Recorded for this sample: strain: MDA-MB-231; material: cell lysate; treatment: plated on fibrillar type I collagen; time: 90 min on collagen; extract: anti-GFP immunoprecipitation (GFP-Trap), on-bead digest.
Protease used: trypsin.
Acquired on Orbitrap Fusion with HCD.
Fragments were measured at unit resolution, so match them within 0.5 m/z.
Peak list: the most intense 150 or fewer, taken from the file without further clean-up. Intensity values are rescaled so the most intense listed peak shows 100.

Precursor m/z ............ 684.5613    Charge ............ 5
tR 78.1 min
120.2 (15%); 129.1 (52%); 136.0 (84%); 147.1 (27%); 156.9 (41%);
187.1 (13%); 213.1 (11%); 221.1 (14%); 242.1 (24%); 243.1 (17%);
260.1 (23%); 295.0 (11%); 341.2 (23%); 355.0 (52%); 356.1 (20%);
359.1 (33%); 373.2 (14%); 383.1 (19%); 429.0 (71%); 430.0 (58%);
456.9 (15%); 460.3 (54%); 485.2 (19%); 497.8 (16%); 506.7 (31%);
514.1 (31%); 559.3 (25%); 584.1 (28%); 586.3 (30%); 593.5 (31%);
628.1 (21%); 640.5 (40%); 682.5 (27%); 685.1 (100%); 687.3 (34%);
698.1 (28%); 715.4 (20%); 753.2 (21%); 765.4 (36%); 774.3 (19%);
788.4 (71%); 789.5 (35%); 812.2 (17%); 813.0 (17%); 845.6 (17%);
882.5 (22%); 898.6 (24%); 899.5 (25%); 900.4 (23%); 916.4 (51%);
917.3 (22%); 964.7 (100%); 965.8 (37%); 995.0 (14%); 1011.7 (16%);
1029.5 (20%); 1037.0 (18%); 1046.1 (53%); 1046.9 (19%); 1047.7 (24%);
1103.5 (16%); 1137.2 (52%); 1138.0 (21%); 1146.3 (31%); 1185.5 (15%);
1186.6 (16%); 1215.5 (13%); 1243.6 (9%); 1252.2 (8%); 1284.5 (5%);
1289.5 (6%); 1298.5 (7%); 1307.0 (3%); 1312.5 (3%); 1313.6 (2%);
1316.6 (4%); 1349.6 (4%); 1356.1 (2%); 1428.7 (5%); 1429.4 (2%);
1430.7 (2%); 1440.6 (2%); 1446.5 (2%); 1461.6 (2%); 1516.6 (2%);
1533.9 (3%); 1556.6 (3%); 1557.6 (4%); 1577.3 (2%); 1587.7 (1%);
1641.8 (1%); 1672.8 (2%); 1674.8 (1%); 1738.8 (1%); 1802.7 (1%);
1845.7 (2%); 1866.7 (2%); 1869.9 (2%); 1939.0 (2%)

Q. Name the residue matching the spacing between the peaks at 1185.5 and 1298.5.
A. gap=113.0; residue=leucine or isoleucine (L/I); residue mass=113.1

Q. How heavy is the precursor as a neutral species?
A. It is 3417.770 Da, since (m/z − 1.00728) × 5 gives that value.

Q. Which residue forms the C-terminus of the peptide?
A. It is lysine (K).

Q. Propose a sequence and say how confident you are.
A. KHLQEEFDASLEEKDQYISVLQTQVSLLK (confident)

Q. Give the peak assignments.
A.
120.2,F immonium
129.1,y1-H2O
136.0,Y immonium
147.1,y1
187.1,y3(2+)
242.1,y2-H2O
260.1,y2
373.2,y3
383.1,b6(2+)
456.9,b7(2+)
460.3,y4
514.1,b8(2+)
559.3,y5
593.5,b10(2+)
687.3,y6
765.4,b6
788.4,y7
789.5,y7+i
899.5,y8-NH3
916.4,y8
917.3,y8+i
964.7,b16(2+)
1029.5,y9
1037.0,b17-H2O(2+)
1046.1,b17(2+)
1146.3,b19(2+)
1185.5,b10
1186.6,b20-H2O(2+)
1252.2,b21(2+)
1298.5,b11
1307.0,b22-H2O(2+)
1316.6,b22(2+)
1430.7,b24(2+)
1556.6,b13

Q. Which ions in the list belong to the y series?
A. y1, y2, y3, y4, y5, y6, y7, y8 and y9.

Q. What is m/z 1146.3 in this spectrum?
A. The peak at m/z 1146.3 is the ion b19(2+), which here means the first 19 residues (KHLQEEFDASLEEKDQYIS), charge 2+.

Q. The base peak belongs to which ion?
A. The ion b16(2+) gives the peak at m/z 964.7; it corresponds to the first 16 residues (KHLQEEFDASLEEKDQ), charge 2+.